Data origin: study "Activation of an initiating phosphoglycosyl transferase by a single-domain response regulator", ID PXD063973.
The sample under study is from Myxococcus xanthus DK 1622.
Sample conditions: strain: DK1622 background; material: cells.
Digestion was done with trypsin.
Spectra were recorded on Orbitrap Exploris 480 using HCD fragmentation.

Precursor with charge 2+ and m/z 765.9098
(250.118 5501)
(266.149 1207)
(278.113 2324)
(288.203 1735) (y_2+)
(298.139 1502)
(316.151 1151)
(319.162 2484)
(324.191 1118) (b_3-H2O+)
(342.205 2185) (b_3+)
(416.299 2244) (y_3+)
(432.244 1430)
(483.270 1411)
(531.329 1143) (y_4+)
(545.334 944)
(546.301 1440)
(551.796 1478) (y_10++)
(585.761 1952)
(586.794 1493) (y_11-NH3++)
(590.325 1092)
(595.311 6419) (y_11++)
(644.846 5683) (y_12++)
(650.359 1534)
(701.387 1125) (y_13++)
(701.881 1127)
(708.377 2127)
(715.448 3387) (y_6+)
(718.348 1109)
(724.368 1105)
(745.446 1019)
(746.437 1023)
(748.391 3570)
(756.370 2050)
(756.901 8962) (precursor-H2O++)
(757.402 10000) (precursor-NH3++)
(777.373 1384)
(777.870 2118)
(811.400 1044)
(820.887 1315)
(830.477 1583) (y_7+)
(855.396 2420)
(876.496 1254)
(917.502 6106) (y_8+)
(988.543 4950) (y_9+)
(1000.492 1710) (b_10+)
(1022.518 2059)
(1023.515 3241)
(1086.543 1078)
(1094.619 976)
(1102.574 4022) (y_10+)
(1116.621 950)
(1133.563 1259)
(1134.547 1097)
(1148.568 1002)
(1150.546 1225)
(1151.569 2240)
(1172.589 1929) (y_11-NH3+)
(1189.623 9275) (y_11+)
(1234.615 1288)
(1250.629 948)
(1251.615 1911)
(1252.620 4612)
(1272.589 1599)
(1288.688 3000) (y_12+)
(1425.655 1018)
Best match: ELVSNASDALDKLR
ID confidence: very strong
Mods: none; Elemental formula: C64H111N19O24; Monoisotopic mass: 1529.8049 Da; Precursor error: +0.1 ppm; Share of listed intensity explained: 52%; Cleavages seen: 11 of 13; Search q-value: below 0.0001; From protein: Chaperone protein HtpG (htpG, Q1CZI7); Residues whose order the peaks leave open: A9-L10, L13-R14